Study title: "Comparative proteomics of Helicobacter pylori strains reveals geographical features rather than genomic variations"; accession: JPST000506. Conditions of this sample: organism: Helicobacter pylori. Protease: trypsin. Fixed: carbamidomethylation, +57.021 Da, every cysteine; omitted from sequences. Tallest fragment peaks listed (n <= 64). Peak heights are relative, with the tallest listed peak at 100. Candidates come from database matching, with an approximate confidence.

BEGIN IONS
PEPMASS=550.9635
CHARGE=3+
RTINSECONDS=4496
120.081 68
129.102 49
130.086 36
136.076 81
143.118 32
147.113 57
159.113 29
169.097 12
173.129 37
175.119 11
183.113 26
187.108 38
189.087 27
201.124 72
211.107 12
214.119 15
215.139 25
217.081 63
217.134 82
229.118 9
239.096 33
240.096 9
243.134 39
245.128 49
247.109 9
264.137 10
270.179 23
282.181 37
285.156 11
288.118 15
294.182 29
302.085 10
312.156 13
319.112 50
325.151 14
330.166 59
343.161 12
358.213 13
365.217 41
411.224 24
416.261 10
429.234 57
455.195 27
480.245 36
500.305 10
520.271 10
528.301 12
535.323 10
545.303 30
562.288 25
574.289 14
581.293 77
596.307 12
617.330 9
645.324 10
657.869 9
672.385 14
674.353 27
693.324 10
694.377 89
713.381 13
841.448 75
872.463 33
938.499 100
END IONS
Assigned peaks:
  147.113 y1 +K
  294.182 y2 +F
  365.217 y3 +A
  183.113 y3++
  480.245 y4 +D
  581.293 y5 +T
  694.377 y6 +L
  841.448 y7 +F
  938.499 y8 +P
  562.288 y10++ +NA
  187.108 b2 +VS
  429.234 b4 +LE
  528.301 b5 +V
  713.381 b7 +NA
  129.102 y1-H2O
  130.086 y1-NH3
  169.097 b2-H2O
  282.181 b3-H2O
  411.224 b4-H2O
  159.113 a2
  500.305 a5
  173.129 int. SL-CO
  189.087 int. TD-CO
  201.124 int. SL
  211.107 int. EV-H2O
  214.119 int. VN
  215.139 int. LT
  217.081 int. TD
  217.134 int. PF-CO
  229.118 int. EV
  243.134 int. LE
  245.128 int. PF
  285.156 int. VNA
  288.118 int. TDA
  312.156 int. SLE-H2O
  325.151 int. EVN-H2O
  330.166 int. SLE
  343.161 int. EVN
  358.213 int. PFL
  574.289 int. PFLTD
  645.324 int. PFLTDA
  120.081 imm F
First choice: VSLEVNAPFLTDAFK (confidence 0.99)
Modifications: none | Chemical formula: C77H119N17O23 | Calculated mass: 1649.8665 Da | Precursor mass error: +1.3 ppm | Matched intensity: 76% | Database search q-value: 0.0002 | Stretches of unproven order: V1-S2, L3-E4, N6-A7